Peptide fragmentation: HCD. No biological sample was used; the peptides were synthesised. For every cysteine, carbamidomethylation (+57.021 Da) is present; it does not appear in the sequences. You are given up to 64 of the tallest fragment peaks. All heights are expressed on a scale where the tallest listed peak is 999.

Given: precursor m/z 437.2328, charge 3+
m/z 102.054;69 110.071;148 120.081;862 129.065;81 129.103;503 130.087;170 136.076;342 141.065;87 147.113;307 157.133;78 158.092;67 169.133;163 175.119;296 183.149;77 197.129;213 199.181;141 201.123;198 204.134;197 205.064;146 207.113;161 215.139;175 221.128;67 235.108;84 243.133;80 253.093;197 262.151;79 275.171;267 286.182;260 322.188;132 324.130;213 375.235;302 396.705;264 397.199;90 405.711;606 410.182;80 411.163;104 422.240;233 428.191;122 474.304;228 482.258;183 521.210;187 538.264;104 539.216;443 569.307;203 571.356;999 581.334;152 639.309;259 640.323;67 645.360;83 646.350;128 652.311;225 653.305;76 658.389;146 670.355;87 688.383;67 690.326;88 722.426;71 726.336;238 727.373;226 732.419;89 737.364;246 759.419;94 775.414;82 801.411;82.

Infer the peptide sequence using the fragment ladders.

The neutral mass of the precursor (m/z 437.2328, 3+) is 1308.677 Da.

y ladder as read from the C-terminus, with water plus a proton (19.018) as the base:
y1 175.119: +156.101 = R
y2 262.151: +87.032 = S
y3 375.235: +113.084 = L/I
y4 474.304: +99.069 = V
y5 571.356: +97.052 = P
y6 658.389: +87.033 = S
Whole peptide (MH+) minus the last y ion: 651.29 = an open gap

b series, N-terminal end first, starting from the mass of a proton (1.007):
b2 253.093: +252.086 = a gap that fits D + H (order open)
b3 324.130: +71.037 = A
b4 411.163: +87.033 = S
b5 539.216: +128.053 = Q
b6 652.311: +113.095 = L/I

Reading, N- to C-terminus: [252.086 Da]ASQLSPVLSR (unresolved stretches are given as masses). Read L as L or I.

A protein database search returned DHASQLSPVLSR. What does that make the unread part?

252.086 Da is DH, whose residues add up to 252.086.
The whole peptide comes to 1308.679 Da, against 1308.677 measured.

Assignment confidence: high, 99%
Assignments: 175.119 (y1); 262.151 (y2); 375.235 (y3); 474.304 (y4); 571.356 (y5); 286.182 (y5++); 658.389 (y6); 253.093 (b2); 324.130 (b3); 411.163 (b4); 539.216 (b5); 652.311 (b6); 158.092 (y1-NH3); 521.210 (b5-H2O); 410.182 (b8-NH3++); 110.071 (immonium H)